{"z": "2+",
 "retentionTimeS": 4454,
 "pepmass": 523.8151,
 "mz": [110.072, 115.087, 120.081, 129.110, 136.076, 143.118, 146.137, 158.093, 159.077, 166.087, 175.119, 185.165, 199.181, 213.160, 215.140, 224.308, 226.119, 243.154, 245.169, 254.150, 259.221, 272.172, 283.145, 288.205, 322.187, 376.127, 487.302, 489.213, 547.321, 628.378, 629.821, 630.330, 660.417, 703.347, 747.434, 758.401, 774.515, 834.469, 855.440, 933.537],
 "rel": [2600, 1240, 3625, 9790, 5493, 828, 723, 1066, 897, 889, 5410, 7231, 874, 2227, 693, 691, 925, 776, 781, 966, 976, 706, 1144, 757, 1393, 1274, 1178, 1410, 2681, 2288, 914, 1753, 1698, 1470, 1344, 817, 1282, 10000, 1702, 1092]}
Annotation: y1 +R (175.119), y2 +L (288.205), y5 +TAS (547.321), y7 +SI (747.434), y8 +S (834.469), y9 +V (933.537), b2 +IV (213.160), y1-NH3 (158.093), a2 (185.165), int AS (159.077), int IT (215.140)
Assignment: IVSSITASLR (confidence 99%)
Theoretical neutral mass: 1045.6132 Da; Precursor error: +2.4 ppm; Matched intensity: 40%; Neutral mass: 1045.616 Da; Specificity: one end was not made by the enzyme

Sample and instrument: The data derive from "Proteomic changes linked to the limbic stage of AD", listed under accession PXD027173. The sample derives from Homo sapiens. The sample: material: brain tissue, entorhinal cortex; clinical group: Alzheimer's disease (Braak stage III-IV); extract: NAS-d3 chemical acetylation, unenriched peptides (global proteome and acetylome). The proteins had been digested by trypsin. Acquisition: HCD on Q Exactive HF.